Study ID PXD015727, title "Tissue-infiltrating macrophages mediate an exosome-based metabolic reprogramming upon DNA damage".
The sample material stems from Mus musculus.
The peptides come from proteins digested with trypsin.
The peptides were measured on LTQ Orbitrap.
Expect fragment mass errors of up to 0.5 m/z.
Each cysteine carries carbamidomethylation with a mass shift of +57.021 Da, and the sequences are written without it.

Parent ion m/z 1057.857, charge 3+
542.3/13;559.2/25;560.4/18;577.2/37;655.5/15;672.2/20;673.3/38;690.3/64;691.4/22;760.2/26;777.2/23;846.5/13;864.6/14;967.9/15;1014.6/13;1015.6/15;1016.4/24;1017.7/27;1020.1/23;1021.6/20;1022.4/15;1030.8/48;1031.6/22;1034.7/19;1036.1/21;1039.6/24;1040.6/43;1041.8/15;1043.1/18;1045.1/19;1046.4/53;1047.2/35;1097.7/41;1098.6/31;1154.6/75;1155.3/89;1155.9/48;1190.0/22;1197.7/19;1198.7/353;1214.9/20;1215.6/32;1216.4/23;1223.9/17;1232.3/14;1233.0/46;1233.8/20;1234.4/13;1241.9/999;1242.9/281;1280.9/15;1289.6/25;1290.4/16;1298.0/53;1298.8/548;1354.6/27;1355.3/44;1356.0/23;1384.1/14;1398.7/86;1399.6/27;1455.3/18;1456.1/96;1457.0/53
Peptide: NFDSLISSNCTEELENAGVEVLKFTQVK
Estimated probability: 90%
Modified residues: only the fixed ones
Formula: C137H219N35O49S
Monoisotopic mass: 3170.5442 Da
Share of listed intensity explained: 37%
Bond coverage: 8 of 27
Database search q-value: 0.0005
Protein match: Glutathione reductase, mitochondrial (Gsr, P47791)
Observed mass: 3170.549 Da
Residues whose order the peaks leave open: N1-F2, D3-L5, T11-V21, L22-K28
Peak labels:
577.2: b5
690.3: b6
691.4: b6 M+1
777.2: b7
1017.7: y18²⁺
1097.7: y19²⁺
1154.6: y20²⁺
1155.3: b21²⁺
1241.9: y22²⁺
1456.1: y26²⁺